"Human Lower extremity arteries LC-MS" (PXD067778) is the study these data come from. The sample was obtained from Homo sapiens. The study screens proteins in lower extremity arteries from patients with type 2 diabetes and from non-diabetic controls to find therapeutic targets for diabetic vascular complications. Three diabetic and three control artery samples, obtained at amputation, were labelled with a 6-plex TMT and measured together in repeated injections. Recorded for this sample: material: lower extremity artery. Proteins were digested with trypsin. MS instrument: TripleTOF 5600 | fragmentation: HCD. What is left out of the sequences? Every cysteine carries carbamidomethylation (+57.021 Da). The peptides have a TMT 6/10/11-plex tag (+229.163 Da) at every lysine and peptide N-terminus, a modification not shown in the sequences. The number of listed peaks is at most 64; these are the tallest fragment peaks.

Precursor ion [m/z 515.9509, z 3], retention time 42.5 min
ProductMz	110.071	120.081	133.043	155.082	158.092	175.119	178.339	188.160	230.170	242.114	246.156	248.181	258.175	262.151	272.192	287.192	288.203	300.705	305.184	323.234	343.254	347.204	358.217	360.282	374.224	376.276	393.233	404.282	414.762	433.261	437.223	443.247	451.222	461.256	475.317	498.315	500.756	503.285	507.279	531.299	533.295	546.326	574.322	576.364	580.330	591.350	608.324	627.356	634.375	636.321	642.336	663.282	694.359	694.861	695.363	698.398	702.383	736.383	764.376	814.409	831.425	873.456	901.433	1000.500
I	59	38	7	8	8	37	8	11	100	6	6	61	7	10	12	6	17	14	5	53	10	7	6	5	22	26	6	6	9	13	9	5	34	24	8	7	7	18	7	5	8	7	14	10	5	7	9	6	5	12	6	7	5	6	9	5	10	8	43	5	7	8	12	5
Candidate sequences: {"LCAQEAEALRR": "near certain"}
Chemical formula: C61[13C]4H113N20[15N]O20S
Calculated monoisotopic mass: 1544.8296 Da
Mass error: +0.8 ppm
Intensity explained: 27%
Protein match: Synemin (SYNM, O15061)
Neutral mass: 1544.831 Da
Stretches of unproven order: A6-E7, A8-R10
Fragment matches: [(175.119, "y1+"), (258.175, "y4++"), (358.217, "y6++"), (343.254, "b1+"), (503.285, "b2+"), (574.322, "b3+"), (702.383, "b4+"), (831.425, "b5+"), (158.092, "y1-NH3+"), (498.315, "y4-NH3+"), (627.356, "y5-NH3+"), (698.398, "y6-NH3+"), (546.326, "a3+"), (133.043, "C(cam) immonium"), (230.170, "tag ion")]